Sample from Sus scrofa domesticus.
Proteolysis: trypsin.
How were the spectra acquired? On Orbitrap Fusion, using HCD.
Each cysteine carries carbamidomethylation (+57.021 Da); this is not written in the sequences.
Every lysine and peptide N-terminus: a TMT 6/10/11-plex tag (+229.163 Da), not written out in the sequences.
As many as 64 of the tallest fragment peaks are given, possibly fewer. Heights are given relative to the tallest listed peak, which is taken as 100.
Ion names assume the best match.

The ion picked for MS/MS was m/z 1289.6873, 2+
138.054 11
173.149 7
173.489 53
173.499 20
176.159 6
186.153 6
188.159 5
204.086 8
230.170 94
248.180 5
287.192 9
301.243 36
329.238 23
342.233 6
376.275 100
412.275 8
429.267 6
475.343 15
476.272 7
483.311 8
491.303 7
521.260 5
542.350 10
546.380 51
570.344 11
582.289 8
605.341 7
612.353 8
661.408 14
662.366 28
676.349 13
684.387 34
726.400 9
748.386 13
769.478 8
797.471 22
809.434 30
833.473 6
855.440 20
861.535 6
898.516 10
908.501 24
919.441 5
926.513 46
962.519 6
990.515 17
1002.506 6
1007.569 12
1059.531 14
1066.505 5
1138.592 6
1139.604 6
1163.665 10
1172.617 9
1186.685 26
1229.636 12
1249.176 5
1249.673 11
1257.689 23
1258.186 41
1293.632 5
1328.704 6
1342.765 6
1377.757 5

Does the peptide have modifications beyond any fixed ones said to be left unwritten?
The answer is yes: oxidation on M2.

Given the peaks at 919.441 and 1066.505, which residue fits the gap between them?
The gap is 147.064, which matches phenylalanine (F), residue mass 147.068.

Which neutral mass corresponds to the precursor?
The m/z less the proton mass (1.00728), all multiplied by 2, is 2577.360 Da.

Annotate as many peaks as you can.
230.170,tag ion
301.243,a1
329.238,b1
376.275,y1
412.275,b2-CH4SO
475.343,y2
476.272,b2
483.311,b3-CH4SO
546.380,y3
612.353,b4-CH4SO
661.408,y4
676.349,b4
726.400,b5-CH4SO
855.440,b6-CH4SO
919.441,b6
1002.506,b7-CH4SO
1059.531,b8-CH4SO
1066.505,b7
1172.617,b9-CH4SO
1186.685,y9
1229.636,b10-CH4SO
1257.689,prec-CH4SO 2+
1258.186,prec-CH4SO 2+ isotope
1293.632,b10
1328.704,b11-CH4SO
1342.765,y11

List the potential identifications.
VM[Oxidation]AENEFGIGVPVETVDAVK - fairly confident, 90%

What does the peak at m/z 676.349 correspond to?
m/z 676.349: b4, the first 4 residues (VMAE), charge 1+.

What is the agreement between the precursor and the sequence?
Since the calculated m/z is 1289.6956, the error works out to -6.4 ppm.

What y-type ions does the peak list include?
y1, y2, y3, y4, y9 and y11.

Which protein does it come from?
Titin (A0A480SN35), residues 18964 to 18983 (not unique: other genes encoding it, 19).